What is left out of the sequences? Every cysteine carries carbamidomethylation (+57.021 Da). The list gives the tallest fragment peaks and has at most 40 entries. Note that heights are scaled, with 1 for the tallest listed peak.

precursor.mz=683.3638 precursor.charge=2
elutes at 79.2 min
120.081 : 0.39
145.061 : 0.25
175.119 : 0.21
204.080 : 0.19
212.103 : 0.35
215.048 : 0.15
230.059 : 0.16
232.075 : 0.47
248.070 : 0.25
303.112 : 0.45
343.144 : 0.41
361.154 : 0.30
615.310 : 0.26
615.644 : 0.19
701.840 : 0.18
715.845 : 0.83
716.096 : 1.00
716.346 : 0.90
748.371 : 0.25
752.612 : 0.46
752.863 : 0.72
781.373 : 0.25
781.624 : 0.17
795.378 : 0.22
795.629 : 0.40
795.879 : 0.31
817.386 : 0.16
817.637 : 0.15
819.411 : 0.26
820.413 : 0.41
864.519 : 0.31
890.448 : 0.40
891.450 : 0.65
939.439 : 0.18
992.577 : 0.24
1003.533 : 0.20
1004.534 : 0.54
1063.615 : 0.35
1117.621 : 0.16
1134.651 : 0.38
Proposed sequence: ACAAQTKATFLK(prop)
How sure: 20%
Alternatives: ACAAQTK(prop)ATFLK (prob. 20%); anything else (prob. 60%)
The fragments leave the site open.
Fragment assignments (top candidate): immonium F at 120.081; a2 at 204.080; b2 at 232.075; b3 at 303.112; y7 at 864.519; y8 at 992.577; y9 at 1063.615; y10-NH3 at 1117.621; y10 at 1134.651

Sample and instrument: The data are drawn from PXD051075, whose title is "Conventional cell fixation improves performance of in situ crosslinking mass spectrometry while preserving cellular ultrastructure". The study covers Escherichia coli and Homo sapiens. Experimental condition: strain: A549; material: cells; treatment: no fixation; dose: 1 mM labeling reagent; time: 30 min labeling; medium: Ham's F-12K with 10% FBS. The peptides come from proteins digested with trypsin. The instrument was Orbitrap Eclipse, and the fragmentation method was HCD.